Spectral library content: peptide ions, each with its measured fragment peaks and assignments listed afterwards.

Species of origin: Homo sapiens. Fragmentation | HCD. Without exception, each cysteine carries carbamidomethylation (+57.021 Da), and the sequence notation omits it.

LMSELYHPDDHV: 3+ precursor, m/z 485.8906
102.055 7 imm E
104.053 14 imm M
110.072 45 imm H
120.081 25
124.112 10
129.102 8
130.086 3
136.076 12 imm Y
147.112 6
169.133 100
171.076 2
175.120 3
187.145 3
189.087 9 int SE-CO
207.113 9
215.139 8 int EL-CO
217.082 28 int SE
217.136 44 a2
225.098 3 int DH-CO
235.107 3
237.135 2 y2-H2O
241.081 3
243.134 6 int EL
245.132 4 b2
253.093 7 int DH
255.145 10 y2
269.134 2
301.129 4 int YH
319.111 19
328.113 2 int PDD
330.112 3 int MSE-H2O
330.165 17 int SEL
348.123 2 int MSE
350.147 3 int HPD
360.159 4 y6++
370.124 3
370.171 9 y3
436.152 3
437.173 3
441.690 3 y7++
465.172 12 int HPDD
483.186 6
489.251 2
498.231 9 y8++
516.208 3
533.733 10
547.727 2
548.227 3
564.242 9 y5-H2O
582.250 46 y5
602.291 7
606.271 14 y10++
607.264 3
631.283 3
671.786 6 y11++
701.295 7 y6-H2O
719.305 12 y6
729.417 6
761.324 3
858.471 2
882.365 7 y7
957.390 3
995.443 2 y8
1426.082 2
Conf.: 0.99

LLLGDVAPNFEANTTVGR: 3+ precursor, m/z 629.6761
120.082 61 imm F
129.103 7
136.077 7
175.120 11 y1
184.109 4 int PN-CO
199.182 64 a2
212.104 37 int PN
227.177 49 b2
232.142 14 y2
249.125 4 int FE-CO
249.162 8
272.127 15 int GDV
273.032 4
277.120 12 int FE
284.011 7
284.199 6 int LLG
286.142 24 int LGD
314.152 11
315.173 4 y6-H2O++
331.211 19 y3
343.164 14 int GDVA
357.177 4
357.216 11
359.173 12 int PNF
385.211 7 int LGDV
399.226 9 int LLGD
428.253 8
432.260 31 y4
443.195 9
456.247 14
471.191 7
471.990 6
488.218 14 int PNFE
496.997 11
498.295 9
512.312 6 b5
524.313 4
533.308 34 y5
556.269 7
559.256 9 int PNFEA
569.334 24
594.792 15 y11-NH3++
603.303 25 y11++
611.381 13 b6
638.822 6 y12++
647.351 69 y6
654.422 7 a7
682.421 24 b7
700.380 9 y7-H2O
701.363 20 y7-NH3
718.390 100 y7
724.327 8
829.422 12 y8-H2O
830.414 12 y8-NH3
837.411 7
847.431 46 y8
893.516 19 b9
977.484 8 y9-NH3
984.489 13
994.507 21 y9
1108.545 11 y10
1187.586 7 y11-H2O
1188.576 16 y11-NH3
1205.595 34 y11
Conf.: 0.99

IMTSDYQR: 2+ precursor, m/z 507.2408
110.072 2
124.112 3
129.103 2
136.076 2 imm Y
169.134 46
175.119 7 y1
189.087 1 int TS
197.129 1
205.100 1 int MT-CO
217.137 53 a2
219.133 2
228.105 2
233.096 2 int MT
245.132 11 b2
286.152 2 y2-NH3
303.178 2 y2
304.115 1 int TSD
346.179 1 b3
376.172 2 y6-H2O++
385.176 1 y6++
394.188 1
441.693 7 y7-H2O++
446.713 2
449.215 1 y3-NH3
460.720 2
466.242 22 y3
498.235 2 precursor-H2O++
547.250 1
581.268 8 y4
590.779 3
646.314 2
668.300 21 y5
721.326 1
725.321 3
751.333 3 y6-H2O
752.327 3 y6-NH3
769.348 100 y6
779.330 5
783.373 2
882.377 10 y7-H2O
900.388 27 y7
911.476 1
Conf.: 0.99

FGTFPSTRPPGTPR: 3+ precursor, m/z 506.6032
120.082 41 imm F
132.082 2
157.098 2 int PS-CO
158.096 2 y1-NH3
159.078 4 int GT
175.120 6 y1
177.104 6 a2
185.093 2 int PS
186.093 2
203.119 7
205.099 11 b2
212.141 2
221.130 8
231.114 3
251.123 3
255.147 5 y2-NH3
260.141 15
261.125 2
261.150 2
262.120 2
272.174 4 y2
288.136 20 b3-H2O
306.147 11 b3
312.679 2 y6++
355.867 9
390.184 2
407.211 14
425.219 5
441.255 4 y8++
442.244 9 int PSTR
473.287 2
476.265 2
484.771 16 y9++
502.774 2
511.285 10
515.782 2
524.292 11 y10-H2O++
524.789 13 y10-NH3++
527.298 4 y5
533.298 100 y10++
564.318 2
580.325 4
589.315 2
597.827 2 y11-H2O++
598.324 3 y11-NH3++
603.332 2
606.341 5 y6-H2O
606.832 14 y11++
624.351 26 y6
635.341 2
657.356 9 y12++
663.853 2
676.862 5 y13-H2O++
685.868 12 y13++
731.371 2
732.376 5
750.394 2
776.410 2
794.419 3
864.475 2 y8-NH3
879.446 2
908.498 2
951.506 4 y9-NH3
1048.562 2 y10-NH3
Conf.: 0.99

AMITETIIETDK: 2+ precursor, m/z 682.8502
101.071 19
120.081 6
127.086 49
129.102 13 y1-H2O
130.086 7 y1-NH3
136.076 5
147.113 17 y1
173.128 5
175.089 62 a2
183.149 13
187.144 30 int IT-CO
197.129 13 int IT-H2O
200.103 23
201.087 30
201.124 12
203.084 99 b2
203.102 5 int TE-CO
214.118 6
215.139 31 int IT
217.136 6
218.059 7
218.113 21
218.149 5
226.118 5
231.097 4 int TE
242.150 13
243.108 4
262.138 5 y2
271.147 5
298.176 5
302.135 5
316.169 14 b3
326.168 6
342.176 28
363.187 21 y3
399.206 5 b4-H2O
411.259 4
413.207 5
417.216 12 b4
427.217 6
445.225 5 int ITET
455.260 6
474.217 5 y4-H2O
492.231 24 y4
572.811 6 y10-H2O++
587.279 5
605.312 32 y5
646.854 5
648.211 5
674.348 7
700.431 8
718.397 24 y6
774.389 6
807.348 7
819.444 42 y7
838.397 6
930.476 7 y8-H2O
937.458 6
948.487 50 y8
997.494 7
1031.522 13 y9-H2O
1049.531 100 y9
1093.511 5
1162.615 38 y10
Conf.: 0.99